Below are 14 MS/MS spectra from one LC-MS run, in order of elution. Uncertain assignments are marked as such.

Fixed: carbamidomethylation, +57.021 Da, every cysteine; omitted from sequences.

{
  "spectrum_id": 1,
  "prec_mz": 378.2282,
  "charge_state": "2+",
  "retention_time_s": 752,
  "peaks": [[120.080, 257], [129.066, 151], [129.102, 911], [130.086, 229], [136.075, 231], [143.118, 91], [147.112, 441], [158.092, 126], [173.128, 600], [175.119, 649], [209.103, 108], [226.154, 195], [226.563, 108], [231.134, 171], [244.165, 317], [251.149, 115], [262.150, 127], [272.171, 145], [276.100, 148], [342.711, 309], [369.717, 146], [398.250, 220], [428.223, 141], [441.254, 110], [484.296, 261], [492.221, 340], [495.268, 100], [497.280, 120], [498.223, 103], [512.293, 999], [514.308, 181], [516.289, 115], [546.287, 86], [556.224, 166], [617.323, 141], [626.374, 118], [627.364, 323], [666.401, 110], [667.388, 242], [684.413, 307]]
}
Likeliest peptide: AGIRNPK
Match probability: 0.95
Labelled peaks: 147.11 y1, 244.17 y2, 514.31 y4, 684.41 y6, 342.71 y6^2, 129.07 b2, 398.25 b4, 512.29 b5, 129.10 y1-18, 130.09 y1-17, 226.15 y2-18, 497.28 y4-17, 667.39 y6-17, 495.27 b5-17, 484.30 a5, 369.72 p-17^2, 441.25 int(GIRN)

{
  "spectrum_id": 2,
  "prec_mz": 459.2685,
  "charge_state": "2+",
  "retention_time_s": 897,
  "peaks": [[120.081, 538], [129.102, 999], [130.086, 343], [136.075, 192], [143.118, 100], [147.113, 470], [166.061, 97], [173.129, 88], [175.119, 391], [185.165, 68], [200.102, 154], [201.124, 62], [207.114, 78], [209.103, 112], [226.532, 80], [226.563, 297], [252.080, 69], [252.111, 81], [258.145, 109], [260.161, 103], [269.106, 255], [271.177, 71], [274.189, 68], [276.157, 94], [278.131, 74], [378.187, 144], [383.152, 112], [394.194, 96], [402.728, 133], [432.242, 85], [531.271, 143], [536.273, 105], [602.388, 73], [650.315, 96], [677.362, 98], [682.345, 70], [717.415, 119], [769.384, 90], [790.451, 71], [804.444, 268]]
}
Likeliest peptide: ISDKVVEK
Match probability: 0.90
Labelled peaks: 147.11 y1, 276.16 y2, 602.39 y5, 717.42 y6, 804.44 y7, 402.73 y7^2, 201.12 b2, 129.10 y1-18, 130.09 y1-17, 258.15 y2-18, 173.13 a2

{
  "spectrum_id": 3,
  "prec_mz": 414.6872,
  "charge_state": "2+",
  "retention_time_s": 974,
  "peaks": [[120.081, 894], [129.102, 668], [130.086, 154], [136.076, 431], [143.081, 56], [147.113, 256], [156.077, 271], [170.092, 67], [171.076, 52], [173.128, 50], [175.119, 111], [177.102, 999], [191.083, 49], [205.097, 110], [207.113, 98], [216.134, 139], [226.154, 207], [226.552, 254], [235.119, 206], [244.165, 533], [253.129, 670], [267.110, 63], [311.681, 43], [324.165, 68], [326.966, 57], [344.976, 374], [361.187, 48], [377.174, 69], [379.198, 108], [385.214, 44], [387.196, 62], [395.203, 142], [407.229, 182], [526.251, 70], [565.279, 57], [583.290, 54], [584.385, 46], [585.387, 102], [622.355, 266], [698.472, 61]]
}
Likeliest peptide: no peptide assigned

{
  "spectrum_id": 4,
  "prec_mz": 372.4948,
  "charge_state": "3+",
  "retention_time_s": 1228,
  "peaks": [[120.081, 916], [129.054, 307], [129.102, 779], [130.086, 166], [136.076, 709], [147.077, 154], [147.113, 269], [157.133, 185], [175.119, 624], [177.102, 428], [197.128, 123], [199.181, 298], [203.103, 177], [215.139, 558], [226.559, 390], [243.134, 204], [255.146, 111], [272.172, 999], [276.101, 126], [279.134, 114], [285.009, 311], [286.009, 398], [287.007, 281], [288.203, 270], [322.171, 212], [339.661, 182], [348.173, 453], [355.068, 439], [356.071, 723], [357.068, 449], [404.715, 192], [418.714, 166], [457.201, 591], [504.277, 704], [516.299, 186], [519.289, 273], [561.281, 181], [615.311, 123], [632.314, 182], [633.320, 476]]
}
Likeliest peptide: unknown

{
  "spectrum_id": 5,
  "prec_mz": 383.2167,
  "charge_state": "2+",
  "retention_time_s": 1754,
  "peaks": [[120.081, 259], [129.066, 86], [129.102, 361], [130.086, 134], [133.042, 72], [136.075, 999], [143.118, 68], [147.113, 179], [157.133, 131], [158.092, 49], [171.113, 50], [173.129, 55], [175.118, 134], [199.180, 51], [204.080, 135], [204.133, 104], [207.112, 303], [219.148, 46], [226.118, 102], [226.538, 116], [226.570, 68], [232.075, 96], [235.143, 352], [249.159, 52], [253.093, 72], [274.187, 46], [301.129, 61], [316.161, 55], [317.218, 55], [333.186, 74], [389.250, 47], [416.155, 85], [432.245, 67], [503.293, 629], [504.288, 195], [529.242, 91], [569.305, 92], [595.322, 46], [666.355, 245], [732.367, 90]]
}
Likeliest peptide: YGVIASR
Match probability: 0.30
Labelled peaks: 175.12 y1, 333.19 y3, 504.29 b5, 158.09 y1-17, 316.16 y3-17, 136.08 imm Y
Probably co-isolated: ACALYHDIGK, 3+, precursor 383.19. Ions: 147.11 y1, 204.13 y2, 232.08 b2, 317.22 y3, 432.25 y4, 569.31 y5, 732.37 y6

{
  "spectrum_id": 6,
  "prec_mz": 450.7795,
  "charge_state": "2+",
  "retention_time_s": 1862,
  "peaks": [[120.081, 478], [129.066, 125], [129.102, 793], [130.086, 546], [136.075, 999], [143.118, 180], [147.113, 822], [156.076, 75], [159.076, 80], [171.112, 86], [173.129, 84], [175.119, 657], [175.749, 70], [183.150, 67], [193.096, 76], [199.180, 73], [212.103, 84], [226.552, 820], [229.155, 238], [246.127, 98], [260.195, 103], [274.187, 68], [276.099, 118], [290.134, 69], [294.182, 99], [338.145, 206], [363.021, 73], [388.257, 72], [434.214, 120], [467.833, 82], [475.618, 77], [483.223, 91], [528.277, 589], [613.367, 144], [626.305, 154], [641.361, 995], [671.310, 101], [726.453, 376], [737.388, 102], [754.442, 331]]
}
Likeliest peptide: not identified

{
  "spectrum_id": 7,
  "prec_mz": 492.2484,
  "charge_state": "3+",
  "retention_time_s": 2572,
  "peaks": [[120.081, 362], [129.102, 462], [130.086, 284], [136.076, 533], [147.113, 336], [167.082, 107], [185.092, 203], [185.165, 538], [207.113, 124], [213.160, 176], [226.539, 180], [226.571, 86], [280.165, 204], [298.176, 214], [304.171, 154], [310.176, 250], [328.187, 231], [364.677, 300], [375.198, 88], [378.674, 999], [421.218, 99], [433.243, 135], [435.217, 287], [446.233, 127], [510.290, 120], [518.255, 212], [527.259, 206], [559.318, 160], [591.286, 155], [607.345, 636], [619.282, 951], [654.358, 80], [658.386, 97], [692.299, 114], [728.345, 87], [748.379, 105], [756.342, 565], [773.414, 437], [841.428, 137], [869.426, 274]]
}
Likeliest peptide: unidentified

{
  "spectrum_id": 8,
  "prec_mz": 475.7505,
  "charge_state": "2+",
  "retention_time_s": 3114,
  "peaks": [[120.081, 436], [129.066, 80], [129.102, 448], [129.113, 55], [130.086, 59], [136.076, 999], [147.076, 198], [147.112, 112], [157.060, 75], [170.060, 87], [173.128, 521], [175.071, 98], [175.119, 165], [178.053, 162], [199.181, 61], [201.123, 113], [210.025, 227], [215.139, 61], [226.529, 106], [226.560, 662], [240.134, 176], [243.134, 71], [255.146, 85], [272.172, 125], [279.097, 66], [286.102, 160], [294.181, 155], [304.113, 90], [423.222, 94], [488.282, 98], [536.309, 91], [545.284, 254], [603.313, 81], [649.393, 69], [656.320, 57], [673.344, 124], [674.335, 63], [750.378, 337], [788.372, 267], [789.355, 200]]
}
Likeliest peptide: unassigned

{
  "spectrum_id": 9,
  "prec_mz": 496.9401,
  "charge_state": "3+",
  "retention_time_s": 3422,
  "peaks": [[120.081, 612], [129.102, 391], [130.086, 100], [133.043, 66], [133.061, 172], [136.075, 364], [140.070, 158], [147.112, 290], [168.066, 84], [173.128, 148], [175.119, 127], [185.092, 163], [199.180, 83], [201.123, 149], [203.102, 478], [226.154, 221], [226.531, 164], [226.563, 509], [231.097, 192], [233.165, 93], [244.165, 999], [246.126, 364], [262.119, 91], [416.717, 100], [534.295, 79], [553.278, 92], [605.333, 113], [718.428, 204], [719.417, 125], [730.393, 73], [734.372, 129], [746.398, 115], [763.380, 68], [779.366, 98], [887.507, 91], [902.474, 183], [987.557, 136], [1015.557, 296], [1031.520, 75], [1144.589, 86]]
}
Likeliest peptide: TEQFDREILIPK
Match probability: 0.75
Labelled peaks: 147.11 y1, 244.17 y2, 231.10 b2, 129.10 y1-18, 130.09 y1-17, 226.15 y2-18, 203.10 a2, 120.08 imm F

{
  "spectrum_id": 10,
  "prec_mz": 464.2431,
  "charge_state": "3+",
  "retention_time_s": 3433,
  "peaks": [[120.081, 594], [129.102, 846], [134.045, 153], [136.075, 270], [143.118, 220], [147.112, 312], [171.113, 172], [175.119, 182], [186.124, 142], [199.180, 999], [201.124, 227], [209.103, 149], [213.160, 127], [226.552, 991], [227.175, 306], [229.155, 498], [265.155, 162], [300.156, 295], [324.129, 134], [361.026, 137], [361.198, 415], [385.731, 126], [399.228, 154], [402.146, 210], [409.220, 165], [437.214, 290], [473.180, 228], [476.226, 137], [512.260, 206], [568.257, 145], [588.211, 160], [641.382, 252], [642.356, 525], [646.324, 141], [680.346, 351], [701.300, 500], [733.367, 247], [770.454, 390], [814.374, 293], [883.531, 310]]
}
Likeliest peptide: LGKEVMSGIDWR
Match probability: 0.90
Labelled peaks: 175.12 y1, 361.20 y2, 476.23 y3, 646.32 y5, 733.37 y6, 171.11 b2, 143.12 a2

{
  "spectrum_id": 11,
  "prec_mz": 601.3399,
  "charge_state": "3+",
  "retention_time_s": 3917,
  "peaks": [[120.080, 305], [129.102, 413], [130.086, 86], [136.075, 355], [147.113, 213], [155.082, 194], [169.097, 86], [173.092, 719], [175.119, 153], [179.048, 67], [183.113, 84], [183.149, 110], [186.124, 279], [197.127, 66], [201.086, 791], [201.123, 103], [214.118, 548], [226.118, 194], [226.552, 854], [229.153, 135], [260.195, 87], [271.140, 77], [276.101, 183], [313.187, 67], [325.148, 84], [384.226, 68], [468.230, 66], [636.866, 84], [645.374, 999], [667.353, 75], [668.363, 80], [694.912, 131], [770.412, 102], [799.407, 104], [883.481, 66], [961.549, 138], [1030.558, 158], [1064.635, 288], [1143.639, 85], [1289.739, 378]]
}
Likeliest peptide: AEVNVPQSTKVELFIK
Match probability: 0.90
Labelled peaks: 147.11 y1, 260.20 y2, 1064.64 y9, 1289.74 y11, 645.37 y11^2, 694.91 y12^2, 201.09 b2, 129.10 y1-18, 130.09 y1-17, 636.87 y11-17^2, 173.09 a2, 186.12 int(VN-28), 197.13 int(VP), 214.12 int(VN), 226.12 int(PQ), 313.19 int(VNV), 120.08 imm F

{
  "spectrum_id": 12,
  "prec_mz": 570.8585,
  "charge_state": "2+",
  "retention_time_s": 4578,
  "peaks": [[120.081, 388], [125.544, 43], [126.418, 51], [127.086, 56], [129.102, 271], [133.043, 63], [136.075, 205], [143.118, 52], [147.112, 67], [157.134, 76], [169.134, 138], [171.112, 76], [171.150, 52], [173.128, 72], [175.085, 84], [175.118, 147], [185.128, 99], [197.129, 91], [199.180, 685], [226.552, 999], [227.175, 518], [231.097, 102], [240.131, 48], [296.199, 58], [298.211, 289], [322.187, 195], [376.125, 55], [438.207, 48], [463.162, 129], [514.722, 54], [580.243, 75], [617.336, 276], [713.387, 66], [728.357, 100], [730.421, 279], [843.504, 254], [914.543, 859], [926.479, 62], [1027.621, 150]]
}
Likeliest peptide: ILALLNSIQR
Match probability: 0.98
Labelled peaks: 175.12 y1, 617.34 y5, 730.42 y6, 843.50 y7, 914.54 y8, 1027.62 y9, 227.18 b2, 298.21 b3, 713.39 y6-17, 199.18 a2, 157.13 int(LA-28), 185.13 int(LA)

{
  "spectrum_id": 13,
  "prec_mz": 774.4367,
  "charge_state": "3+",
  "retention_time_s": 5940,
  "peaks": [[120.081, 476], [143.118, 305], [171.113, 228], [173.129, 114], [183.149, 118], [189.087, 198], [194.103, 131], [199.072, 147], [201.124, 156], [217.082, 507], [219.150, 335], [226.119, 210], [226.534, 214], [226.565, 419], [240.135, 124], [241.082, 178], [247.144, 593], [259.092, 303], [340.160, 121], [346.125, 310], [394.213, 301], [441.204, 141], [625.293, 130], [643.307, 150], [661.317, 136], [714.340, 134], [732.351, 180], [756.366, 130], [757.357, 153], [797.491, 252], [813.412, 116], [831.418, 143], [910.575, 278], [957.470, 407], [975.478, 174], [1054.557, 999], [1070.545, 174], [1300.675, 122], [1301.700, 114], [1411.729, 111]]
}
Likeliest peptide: IRDVLTVLPFGNTLYVLEMK
Match probability: 0.45
Labelled peaks: 1411.73 y12, 797.49 b7, 910.58 b8, 120.08 imm F

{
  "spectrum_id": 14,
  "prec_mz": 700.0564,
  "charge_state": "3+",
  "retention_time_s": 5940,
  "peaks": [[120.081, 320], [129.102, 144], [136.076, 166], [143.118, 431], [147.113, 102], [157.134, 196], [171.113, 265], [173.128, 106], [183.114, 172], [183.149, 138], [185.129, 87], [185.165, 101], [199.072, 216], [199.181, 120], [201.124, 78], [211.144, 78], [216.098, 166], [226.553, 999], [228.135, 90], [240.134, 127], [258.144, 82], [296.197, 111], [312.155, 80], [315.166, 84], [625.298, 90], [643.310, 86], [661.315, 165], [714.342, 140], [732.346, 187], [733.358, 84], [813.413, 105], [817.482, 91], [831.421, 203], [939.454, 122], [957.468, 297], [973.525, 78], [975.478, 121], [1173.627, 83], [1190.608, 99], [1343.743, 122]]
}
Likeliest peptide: ALNTELIGLSIDQVFSHIK
Match probability: 0.85
Labelled peaks: 147.11 y1, 973.53 y8, 1173.63 y10, 1343.74 y12, 185.13 b2, 129.10 y1-18, 157.13 a2, 120.08 imm F

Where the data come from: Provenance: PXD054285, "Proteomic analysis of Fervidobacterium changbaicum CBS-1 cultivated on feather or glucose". Sample source (organism): Fervidobacterium changbaicum. Comparative shotgun proteomics of the thermophilic bacterium Fervidobacterium changbaicum CBS-1 grown anaerobically on chicken feather or glucose as sole carbon source. Cellular proteome and exoproteome were analysed to find enzymes involved in feather keratin degradation. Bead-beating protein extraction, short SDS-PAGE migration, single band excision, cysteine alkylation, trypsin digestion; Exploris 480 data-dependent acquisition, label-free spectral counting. Sample details: strain: CBS-1; genome: CP026721. The proteins had been digested by trypsin. Instrument used: Orbitrap Exploris 480.